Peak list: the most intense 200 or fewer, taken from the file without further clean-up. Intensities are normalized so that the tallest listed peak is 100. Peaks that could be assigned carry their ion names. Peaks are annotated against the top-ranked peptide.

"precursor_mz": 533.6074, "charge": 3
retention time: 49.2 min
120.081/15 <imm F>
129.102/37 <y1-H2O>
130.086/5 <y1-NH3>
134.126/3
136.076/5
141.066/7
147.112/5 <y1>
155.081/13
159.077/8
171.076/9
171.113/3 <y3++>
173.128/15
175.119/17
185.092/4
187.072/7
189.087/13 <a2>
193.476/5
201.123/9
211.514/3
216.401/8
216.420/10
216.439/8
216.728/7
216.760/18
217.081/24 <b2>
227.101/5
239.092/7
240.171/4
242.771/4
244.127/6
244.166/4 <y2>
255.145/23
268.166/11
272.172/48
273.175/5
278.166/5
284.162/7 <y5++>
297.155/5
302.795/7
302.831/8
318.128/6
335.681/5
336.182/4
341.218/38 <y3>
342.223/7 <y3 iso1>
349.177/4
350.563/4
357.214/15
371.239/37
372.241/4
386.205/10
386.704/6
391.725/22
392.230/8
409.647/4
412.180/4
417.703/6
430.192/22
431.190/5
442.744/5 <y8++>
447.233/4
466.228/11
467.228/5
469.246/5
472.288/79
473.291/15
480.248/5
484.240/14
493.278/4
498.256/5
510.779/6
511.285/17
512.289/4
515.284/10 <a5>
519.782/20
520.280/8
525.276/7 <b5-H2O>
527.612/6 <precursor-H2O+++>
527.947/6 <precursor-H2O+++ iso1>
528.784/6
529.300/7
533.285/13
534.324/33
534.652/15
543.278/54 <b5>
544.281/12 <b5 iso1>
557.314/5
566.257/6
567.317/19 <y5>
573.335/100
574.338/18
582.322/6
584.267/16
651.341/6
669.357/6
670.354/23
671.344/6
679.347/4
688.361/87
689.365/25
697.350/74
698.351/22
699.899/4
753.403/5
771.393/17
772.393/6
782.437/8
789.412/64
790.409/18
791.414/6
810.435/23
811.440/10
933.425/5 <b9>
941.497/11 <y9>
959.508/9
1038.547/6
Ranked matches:
* TDKTPDGFAVPEPPK - very high, 99%
PTMs: none
Chemical formula: C72H111N17O24
Calculated monoisotopic mass: 1597.7988 Da
Intensity explained: 18%
Backbone bonds with an ion: 9 of 14
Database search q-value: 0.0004
Source protein: ATP-dependent RNA helicase DDX42 (Ddx42, Q810A7)
Residues: 907-921
Another precursor seems to contribute: GEKDIPGLTDTTVPR (3+, m/z 533.62): y1 175.119, b2 187.072, y2 272.172, y3 371.239, b4 430.192, y4 472.288, y5 573.335, y6 688.361, b7 697.350, y7 789.412, b8 810.435

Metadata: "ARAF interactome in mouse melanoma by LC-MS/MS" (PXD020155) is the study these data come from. Sampled organism(s): Mus musculus. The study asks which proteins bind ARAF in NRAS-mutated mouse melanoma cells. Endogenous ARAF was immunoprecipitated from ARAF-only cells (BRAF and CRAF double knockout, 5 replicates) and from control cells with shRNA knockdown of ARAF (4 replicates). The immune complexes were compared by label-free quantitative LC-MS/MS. Sample conditions: strain: NRAS-mutated mouse melanoma cells; material: cultured melanoma cells; medium: HAM F-12 with 10% fetal bovine serum; extract: anti-ARAF immunoprecipitation, on-bead tryptic digest. The protein sample was treated with trypsin for digestion. Instrument: Q Exactive HF-X (fragmentation by HCD).